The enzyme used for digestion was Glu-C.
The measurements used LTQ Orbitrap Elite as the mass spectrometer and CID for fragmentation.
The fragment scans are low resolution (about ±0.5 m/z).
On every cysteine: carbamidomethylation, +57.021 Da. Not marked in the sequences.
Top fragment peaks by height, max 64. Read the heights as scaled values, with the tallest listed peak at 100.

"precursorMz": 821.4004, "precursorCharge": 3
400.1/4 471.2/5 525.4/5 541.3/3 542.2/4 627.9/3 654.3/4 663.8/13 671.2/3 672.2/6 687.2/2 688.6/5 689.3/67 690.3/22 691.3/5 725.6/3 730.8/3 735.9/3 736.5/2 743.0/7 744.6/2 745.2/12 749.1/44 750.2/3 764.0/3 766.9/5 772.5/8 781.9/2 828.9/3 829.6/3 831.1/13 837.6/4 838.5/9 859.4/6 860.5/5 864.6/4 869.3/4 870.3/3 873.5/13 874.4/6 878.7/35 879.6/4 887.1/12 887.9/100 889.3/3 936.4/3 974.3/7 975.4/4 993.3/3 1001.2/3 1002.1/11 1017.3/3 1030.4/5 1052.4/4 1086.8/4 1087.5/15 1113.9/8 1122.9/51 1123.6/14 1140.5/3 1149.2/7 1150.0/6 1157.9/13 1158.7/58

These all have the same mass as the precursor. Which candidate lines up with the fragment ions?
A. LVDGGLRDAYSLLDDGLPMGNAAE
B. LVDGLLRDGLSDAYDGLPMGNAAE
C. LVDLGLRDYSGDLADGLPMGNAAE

Answer: B
b and y ions with a match: 13 for A, 15 for B and 13 for C.

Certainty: firm
Annotation: b12++ at 627.9, b13++ at 663.8, y7+ at 689.3, y7+ isotope at 690.3, b14++ at 745.2, b16++ at 831.1, y9+ at 859.4, y9+ isotope at 860.5, b17-H2O++ at 878.7, b17++ at 887.9, b21++ at 1087.5, b22++ at 1122.9, b23++ at 1157.9